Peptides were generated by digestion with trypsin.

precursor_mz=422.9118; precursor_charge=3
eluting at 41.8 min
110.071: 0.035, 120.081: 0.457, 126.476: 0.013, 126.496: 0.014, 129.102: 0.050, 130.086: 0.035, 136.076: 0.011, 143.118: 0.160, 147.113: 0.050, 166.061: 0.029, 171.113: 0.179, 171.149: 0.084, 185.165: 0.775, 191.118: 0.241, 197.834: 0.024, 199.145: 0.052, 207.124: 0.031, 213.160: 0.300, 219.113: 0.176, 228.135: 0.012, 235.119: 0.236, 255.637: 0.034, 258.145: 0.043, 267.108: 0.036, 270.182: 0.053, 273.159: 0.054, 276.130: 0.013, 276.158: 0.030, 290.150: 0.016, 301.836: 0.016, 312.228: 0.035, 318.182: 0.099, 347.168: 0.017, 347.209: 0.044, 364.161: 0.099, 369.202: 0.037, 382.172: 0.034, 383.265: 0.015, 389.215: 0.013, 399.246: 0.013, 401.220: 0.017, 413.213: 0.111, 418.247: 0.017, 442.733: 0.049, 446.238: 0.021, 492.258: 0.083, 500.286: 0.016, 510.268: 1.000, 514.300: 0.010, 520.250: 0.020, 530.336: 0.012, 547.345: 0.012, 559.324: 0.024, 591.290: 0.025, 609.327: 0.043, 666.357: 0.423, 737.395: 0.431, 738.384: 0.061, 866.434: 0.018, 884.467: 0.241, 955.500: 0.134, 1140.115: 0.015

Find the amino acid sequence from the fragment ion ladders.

The precursor at m/z 422.9118 with charge 3+ has a neutral mass of 1265.714 Da.

y ions read from the C-terminal end; the starting point is water plus a proton (19.018):
y1 147.113: +128.095 = K
y2 276.158: +129.045 = E
y3 413.213: +137.055 = H
y4 510.268: +97.055 = P
y5 609.327: +99.059 = V
y6 666.357: +57.030 = G
y7 737.395: +71.038 = A
y8 884.467: +147.072 = F
y9 955.500: +71.033 = A
MH+ minus the last y ion: 311.22 = residues not identified by this step

We read the b series from the N-terminus, starting from a proton (1.007):
b2 213.160: +212.153 = a gap (could be L/I + V, in either order)
b3 312.228: +99.068 = V
b4 383.265: +71.037 = A
b5 530.336: +147.071 = F

What the steps support is [gap 212.153]VAFAGVPHEK; they leave the rest open.

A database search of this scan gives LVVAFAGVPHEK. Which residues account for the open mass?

212.153 = LV (calculated 212.152)
Peptide mass: 1265.713 Da (calculated).

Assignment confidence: secure, 99%
Peak annotations: 147.113 = y1 | 276.158 = y2 | 413.213 = y3 | 510.268 = y4 | 255.637 = y4++ | 609.327 = y5 | 666.357 = y6 | 737.395 = y7 | 369.202 = y7++ | 884.467 = y8 | 442.733 = y8++ | 955.500 = y9 | 213.160 = b2 | 312.228 = b3 | 383.265 = b4 | 530.336 = b5 | 129.102 = y1-H2O | 130.086 = y1-NH3 | 258.145 = y2-H2O | 492.258 = y4-H2O | 185.165 = a2 | 143.118 = internal-VA-CO | 171.113 = internal-VA | 171.149 = internal-VV-CO | 191.118 = internal-AF-CO | 199.145 = internal-VV | 207.124 = internal-PH-CO | 219.113 = internal-AF | 228.135 = internal-AGV | 235.119 = internal-PH | 267.108 = internal-HE | 270.182 = internal-VVA | 290.150 = internal-AFA | 318.182 = internal-VAF | 364.161 = internal-PHE | 110.071 = imm(H) | 120.081 = imm(F)